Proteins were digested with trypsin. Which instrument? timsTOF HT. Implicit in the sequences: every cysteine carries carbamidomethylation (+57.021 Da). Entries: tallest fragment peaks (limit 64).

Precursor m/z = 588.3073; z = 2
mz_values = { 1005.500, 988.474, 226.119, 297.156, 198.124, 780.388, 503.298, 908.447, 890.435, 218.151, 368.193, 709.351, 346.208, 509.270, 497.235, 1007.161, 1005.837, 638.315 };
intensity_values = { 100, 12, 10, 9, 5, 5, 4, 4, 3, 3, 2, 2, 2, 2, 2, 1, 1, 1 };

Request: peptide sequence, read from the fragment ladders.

Neutral mass 1174.600 Da (precursor m/z 588.3073, 2+).

y series, read from the C-terminus, beginning at water plus a proton (19.018):
y2 218.151: +199.133 = perhaps A + K (order unknown)
y3 346.208: +128.057 = Q
y4 509.270: +163.062 = Y
y5 638.315: +129.045 = E
y6 709.351: +71.036 = A
y7 780.388: +71.037 = A
y8 908.447: +128.059 = Q
y9 1005.500: +97.053 = P
From the last y ion to the whole peptide (MH+): 170.11 = perhaps A + V, or G + L/I (order unknown)

So far the sequence reads [170.11 Da]PQAAEYQ[199.133 Da], with masses in place of the unread parts.

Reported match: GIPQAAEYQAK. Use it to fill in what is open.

The gap of 170.11 is GI, calculated 170.106.
The gap of 199.133 is AK, calculated 199.132.
Whole peptide: calculated 1174.598 Da, measured 1174.600.

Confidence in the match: confident
Interpreted peaks: 198.12 (int PQ-CO) | 218.15 (y2+) | 226.12 (int PQ) | 297.16 (int PQA) | 346.21 (y3+) | 368.19 (int PQAA) | 497.24 (int PQAAE) | 509.27 (y4+) | 638.32 (y5+) | 709.35 (y6+) | 780.39 (y7+) | 890.44 (y8-H2O+) | 908.45 (y8+) | 988.47 (y9-NH3+) | 1005.50 (y9+)